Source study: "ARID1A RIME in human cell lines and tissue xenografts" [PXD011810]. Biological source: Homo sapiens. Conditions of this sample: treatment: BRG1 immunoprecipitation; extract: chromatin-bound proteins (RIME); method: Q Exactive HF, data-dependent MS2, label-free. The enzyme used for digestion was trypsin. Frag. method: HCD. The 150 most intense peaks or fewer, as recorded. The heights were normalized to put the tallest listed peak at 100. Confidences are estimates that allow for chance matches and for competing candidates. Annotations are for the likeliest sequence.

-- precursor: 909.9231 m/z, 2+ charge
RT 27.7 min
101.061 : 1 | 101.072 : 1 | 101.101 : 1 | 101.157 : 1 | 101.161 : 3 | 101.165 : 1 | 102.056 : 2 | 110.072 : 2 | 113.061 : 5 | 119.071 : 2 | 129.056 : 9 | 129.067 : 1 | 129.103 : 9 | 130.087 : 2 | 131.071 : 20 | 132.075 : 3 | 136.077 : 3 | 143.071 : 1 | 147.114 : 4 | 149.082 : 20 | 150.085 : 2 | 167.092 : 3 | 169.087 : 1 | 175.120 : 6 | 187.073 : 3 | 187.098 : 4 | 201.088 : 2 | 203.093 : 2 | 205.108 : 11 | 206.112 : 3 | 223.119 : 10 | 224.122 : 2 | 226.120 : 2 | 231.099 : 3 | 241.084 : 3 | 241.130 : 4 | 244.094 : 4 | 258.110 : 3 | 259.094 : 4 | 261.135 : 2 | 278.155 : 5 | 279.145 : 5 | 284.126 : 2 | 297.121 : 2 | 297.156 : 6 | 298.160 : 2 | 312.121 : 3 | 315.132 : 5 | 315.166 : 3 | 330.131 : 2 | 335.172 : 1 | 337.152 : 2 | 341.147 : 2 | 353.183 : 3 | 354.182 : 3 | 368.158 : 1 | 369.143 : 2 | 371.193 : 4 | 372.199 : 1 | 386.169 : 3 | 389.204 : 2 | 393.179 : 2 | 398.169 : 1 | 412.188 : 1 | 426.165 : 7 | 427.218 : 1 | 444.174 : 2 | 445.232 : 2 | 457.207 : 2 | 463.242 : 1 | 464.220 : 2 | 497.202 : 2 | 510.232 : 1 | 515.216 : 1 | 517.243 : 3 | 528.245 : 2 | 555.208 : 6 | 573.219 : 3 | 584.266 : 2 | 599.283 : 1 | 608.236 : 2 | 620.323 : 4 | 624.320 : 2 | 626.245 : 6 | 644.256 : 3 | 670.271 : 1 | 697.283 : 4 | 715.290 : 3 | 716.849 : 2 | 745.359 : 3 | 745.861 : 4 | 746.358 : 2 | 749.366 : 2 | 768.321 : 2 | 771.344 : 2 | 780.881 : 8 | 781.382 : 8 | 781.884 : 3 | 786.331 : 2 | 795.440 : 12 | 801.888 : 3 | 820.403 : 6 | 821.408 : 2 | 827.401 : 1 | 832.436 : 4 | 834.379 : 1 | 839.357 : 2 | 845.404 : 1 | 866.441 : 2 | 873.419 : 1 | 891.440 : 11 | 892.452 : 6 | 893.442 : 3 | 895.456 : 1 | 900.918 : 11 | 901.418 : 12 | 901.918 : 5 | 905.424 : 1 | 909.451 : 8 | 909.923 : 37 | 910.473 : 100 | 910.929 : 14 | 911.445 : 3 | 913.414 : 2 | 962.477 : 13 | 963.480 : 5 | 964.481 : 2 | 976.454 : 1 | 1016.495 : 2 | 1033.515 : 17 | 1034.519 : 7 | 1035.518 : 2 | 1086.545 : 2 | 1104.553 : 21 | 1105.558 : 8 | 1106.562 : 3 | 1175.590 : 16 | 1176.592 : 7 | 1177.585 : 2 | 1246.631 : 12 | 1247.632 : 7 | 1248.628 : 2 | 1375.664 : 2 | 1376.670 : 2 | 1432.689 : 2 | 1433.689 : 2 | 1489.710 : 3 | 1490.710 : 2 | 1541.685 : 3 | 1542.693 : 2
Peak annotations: y1 147.114, y2 278.155, y4 464.220, y5 620.323, y6 749.366, y7 820.403, y8 891.440, y9 962.477, y10 1033.515, y11 1104.553, y12 1175.590, y13 1246.631, y14 1375.664, y15 1432.689, y15(2+) 716.849, y16 1489.710, y16(2+) 745.359, y17(2+) 780.881, y18(2+) 845.404, b2 259.094, b3 330.131, b5 444.174, b6 573.219, b7 644.256, b8 715.290, b9 786.331, b17 1541.685, b17(2+) 771.344, y1-H2O 129.103, y1-NH3 130.087, y10-NH3 1016.495, y11-H2O 1086.545, b2-H2O 241.084, b3-H2O 312.121, b4-H2O 369.143, b5-H2O 426.165, b6-H2O 555.208, b7-H2O 626.245, b8-H2O 697.283, b9-H2O 768.321, b10-H2O 839.357, a1 102.056, a2 231.099, precursor-H2O(2+) 900.918, precursor(2+) 909.923, internal AG-CO 101.072, internal AG 129.067, internal GE 187.073, internal EA 201.088, internal GGE 244.094, internal EAG 258.110, internal EAGG 315.132, y16(2+) iso1 745.861, y16(2+) iso2 746.358, y17(2+) iso1 781.382, y17(2+) iso2 781.884, y7 iso1 821.408, y8 iso1 892.452, precursor-H2O(2+) iso1 901.418, precursor-H2O(2+) iso2 901.918, y9 iso1 963.480, y9 iso2 964.481, y10 iso1 1034.519, y10 iso2 1035.518, y11 iso1 1105.558, y11 iso2 1106.562, y12 iso1 1176.592, y13 iso1 1247.632, y13 iso2 1248.628, y14 iso1 1376.670, y15 iso1 1433.689, y16 iso1 1490.710, b17 iso1 1542.693
Ranked matches:
* EEAGGEAAAAAAAERGEMK (confidence 99%)
Modified residues: none
Theoretical neutral mass: 1817.8214 Da
Matched intensity: 51%
Bonds covered: 17 of 18
Protein match: AT-rich interactive domain-containing protein 1A (ARID1A, O14497)
Measured neutral mass: 1817.832 Da